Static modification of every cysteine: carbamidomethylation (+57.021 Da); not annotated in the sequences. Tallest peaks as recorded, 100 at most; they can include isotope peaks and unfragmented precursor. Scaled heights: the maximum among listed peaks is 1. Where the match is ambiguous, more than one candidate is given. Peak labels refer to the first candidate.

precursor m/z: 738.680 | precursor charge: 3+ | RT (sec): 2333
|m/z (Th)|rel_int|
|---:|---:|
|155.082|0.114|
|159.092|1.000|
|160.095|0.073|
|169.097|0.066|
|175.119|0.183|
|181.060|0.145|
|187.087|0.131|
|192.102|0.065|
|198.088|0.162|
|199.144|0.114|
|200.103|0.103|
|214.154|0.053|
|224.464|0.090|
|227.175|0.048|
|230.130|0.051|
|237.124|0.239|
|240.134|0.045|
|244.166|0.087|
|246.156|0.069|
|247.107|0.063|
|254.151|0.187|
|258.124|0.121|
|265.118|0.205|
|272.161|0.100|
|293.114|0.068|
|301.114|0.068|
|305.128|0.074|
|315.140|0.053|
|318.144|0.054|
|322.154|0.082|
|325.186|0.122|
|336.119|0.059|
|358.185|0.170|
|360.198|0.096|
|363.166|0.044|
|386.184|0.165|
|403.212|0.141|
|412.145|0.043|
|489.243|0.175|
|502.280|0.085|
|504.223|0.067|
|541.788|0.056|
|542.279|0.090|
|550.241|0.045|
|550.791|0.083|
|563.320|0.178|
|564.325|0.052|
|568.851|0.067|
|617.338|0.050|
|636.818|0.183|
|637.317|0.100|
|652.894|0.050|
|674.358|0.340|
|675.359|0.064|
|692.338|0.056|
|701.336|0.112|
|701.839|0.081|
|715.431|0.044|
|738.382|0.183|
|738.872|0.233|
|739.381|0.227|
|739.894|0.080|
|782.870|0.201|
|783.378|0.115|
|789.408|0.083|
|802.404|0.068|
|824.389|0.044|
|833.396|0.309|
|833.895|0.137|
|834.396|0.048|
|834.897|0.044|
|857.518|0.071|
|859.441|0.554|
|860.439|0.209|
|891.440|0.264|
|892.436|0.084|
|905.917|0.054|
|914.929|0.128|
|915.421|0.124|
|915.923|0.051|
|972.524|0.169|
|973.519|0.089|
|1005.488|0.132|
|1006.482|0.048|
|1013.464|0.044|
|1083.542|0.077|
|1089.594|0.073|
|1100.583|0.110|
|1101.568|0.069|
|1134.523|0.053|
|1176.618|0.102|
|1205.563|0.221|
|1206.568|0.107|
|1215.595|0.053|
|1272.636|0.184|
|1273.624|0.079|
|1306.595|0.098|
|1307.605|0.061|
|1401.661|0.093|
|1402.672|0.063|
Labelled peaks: 175.119 [y1]; 246.156 [y2]; 360.198 [y3]; 489.243 [y4]; 617.338 [y5]; 674.358 [y6]; 859.441 [y8]; 972.524 [y9]; 1100.583 [y10]; 550.791 [y10++]; 1215.595 [y11]; 1272.636 [y12]; 636.818 [y12++]; 1401.661 [y13]; 701.336 [y13++]; 782.870 [y14++]; 833.396 [y15++]; 914.929 [y16++]; 200.103 [b3]; 386.184 [b4]; 1083.542 [y10-NH3]; 541.788 [y10-H2O++]; 542.279 [y10-NH3++]; 692.338 [y13-H2O++]; 824.389 [y15-H2O++]; 905.917 [y16-H2O++]; 358.185 [a4]; 230.130 [int AW-CO]; 237.124 [int YT-CO]; 247.107 [int YT-H2O]; 258.124 [int AW]; 265.118 [int YT]; 293.114 [int YE]; 301.114 [int GDQ]; 159.092 [imm W]; 160.095 [imm W 13C]; 637.317 [y12++ 13C]; 675.359 [y6 13C]; 701.839 [y13++ 13C]; 783.378 [y14++ 13C]; 833.895 [y15++ 13C]; 834.396 [y15++ 13C2]; 834.897 [y15++ 13C3]; 860.439 [y8 13C]; 973.519 [y9 13C]; 1402.672 [y13 13C]
Peptide: AGAWYTYEGDQLGQGKENAR
ID confidence: 99%
Not ruled out: n/a
Molecular formula: C96H140N28O33
Bond coverage: 16 of 19
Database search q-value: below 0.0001
Source protein: Protein RecA (recA, A0ABY6IDK2)
Location: 287-306
Taxon: Streptomyces peucetius
Measured neutral mass: 2213.018 Da
Stretches of unproven order: A1-A3, G13-Q14

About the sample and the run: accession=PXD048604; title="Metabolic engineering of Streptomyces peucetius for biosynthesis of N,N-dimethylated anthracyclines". Derived from Streptomyces peucetius subsp. caesius. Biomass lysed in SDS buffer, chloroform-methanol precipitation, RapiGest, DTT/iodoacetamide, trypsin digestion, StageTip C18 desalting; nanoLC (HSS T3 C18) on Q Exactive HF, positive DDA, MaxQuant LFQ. Proteins were digested with trypsin. Fragmentation was carried out by HCD, with Q Exactive HF as the instrument.